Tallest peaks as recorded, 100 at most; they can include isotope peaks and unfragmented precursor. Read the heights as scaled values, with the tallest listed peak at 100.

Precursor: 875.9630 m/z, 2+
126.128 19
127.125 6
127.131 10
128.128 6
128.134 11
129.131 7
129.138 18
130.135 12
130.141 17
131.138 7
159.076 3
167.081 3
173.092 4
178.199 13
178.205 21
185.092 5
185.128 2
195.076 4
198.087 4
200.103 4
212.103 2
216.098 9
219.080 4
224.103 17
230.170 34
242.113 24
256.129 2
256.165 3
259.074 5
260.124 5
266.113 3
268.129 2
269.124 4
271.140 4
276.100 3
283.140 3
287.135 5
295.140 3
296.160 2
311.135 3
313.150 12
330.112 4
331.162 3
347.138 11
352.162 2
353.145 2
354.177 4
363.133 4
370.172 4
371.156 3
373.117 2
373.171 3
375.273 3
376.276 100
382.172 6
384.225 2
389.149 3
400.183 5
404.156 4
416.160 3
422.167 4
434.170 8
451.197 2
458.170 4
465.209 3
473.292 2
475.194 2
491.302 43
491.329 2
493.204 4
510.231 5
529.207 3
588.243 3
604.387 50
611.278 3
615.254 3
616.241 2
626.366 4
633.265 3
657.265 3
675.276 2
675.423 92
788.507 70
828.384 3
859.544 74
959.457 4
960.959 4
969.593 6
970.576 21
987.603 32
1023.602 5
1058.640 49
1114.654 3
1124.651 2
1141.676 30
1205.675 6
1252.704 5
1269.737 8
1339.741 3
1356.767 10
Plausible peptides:
1) GTTASQM(ox)AQALALDK(tmt): very strong
Monoisotopic mass: 1749.9134 Da
Intensity explained: 81%
Precursor neutral mass: 1749.911 Da
Ion assignments: 126.128 is reporter ion, 127.125 is reporter ion, 127.131 is reporter ion, 128.128 is reporter ion, 128.134 is reporter ion, 129.131 is reporter ion, 129.138 is reporter ion, 130.135 is reporter ion, 130.141 is reporter ion, 131.138 is reporter ion, 159.076 is b2, 173.092 is internal-TA, 185.128 is internal-AL, 198.087 is internal-SQ-H2O, 200.103 is internal-AQ, 216.098 is internal-SQ, 219.080 is internal-M(ox)A, 230.170 is tag ion, 242.113 is b3-H2O, 256.165 is internal-ALA, 260.124 is b3, 269.124 is internal-ASQ-H2O, 271.140 is internal-AQA, 276.100 is internal-QM(ox), 287.135 is internal-ASQ, 313.150 is b4-H2O, 331.162 is b4, 347.138 is internal-QM(ox)A, 363.133 is internal-SQM(ox), 376.276 is y1, 384.225 is internal-AQAL, 400.183 is b5-H2O, 434.170 is internal-ASQM(ox), 473.292 is y2-H2O, 475.194 is internal-QM(ox)AQ, 491.302 is y2, 604.387 is y3, 675.276 is b7-H2O, 675.423 is y4, 788.507 is y5, 828.384 is b9-CH4SO, 859.544 is y6, 969.593 is y7-H2O, 970.576 is y7-NH3, 987.603 is y7, 1058.640 is y8, 1141.676 is y9-CH4SO, 1205.675 is y9, 1269.737 is y10-CH4SO, 1356.767 is y11-CH4SO

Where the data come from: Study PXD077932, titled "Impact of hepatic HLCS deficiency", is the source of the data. Material from Mus musculus was analysed. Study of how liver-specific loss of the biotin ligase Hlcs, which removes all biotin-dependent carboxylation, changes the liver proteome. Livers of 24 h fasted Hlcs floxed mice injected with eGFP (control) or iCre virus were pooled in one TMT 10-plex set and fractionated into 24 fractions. Recorded for this sample: run type: fraction series; material: liver; genotype: Hlcs floxed; time: 24 h fasted; tmt mix: eGFP-injected control and iCre-injected Hlcs liver knockout; fraction: 21. Peptides were generated by digestion with trypsin. Spectra from Orbitrap Fusion Lumos, fragmentation method HCD.